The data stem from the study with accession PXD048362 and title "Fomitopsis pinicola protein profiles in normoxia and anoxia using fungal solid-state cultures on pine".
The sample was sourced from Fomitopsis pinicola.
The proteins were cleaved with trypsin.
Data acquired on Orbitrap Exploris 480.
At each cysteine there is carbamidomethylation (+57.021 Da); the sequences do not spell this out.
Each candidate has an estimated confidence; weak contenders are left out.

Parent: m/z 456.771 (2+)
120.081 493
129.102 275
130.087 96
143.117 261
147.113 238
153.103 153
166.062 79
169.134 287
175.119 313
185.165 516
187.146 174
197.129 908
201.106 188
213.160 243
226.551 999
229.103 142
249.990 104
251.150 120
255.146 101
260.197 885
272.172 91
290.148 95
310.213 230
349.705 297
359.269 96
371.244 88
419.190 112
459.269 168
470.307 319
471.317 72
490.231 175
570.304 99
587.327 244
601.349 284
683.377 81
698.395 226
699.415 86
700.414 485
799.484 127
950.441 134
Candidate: LTPMVVPR
Chance of being right: 0.99
Modifications: none; Calculated monoisotopic mass: 911.5263 Da; Protein match: V-type proton ATPase subunit C (FOMPIDRAFT_135508, S8EIN5); Residues: 210-217; Measured neutral mass: 911.527 Da
Peak assignments:
175.119: y1 +R
272.172: y2 +P
371.244: y3 +V
470.307: y4 +V
601.349: y5 +M
349.705: y6++ +P
255.146: y2-NH3
197.129: b2-H2O
187.146: a2
Likely co-fragmented peptide: IVIQLNGR (2+, m/z 456.78): b2 213.160, y4 459.269, y5 587.327, y6 700.414, y7 799.484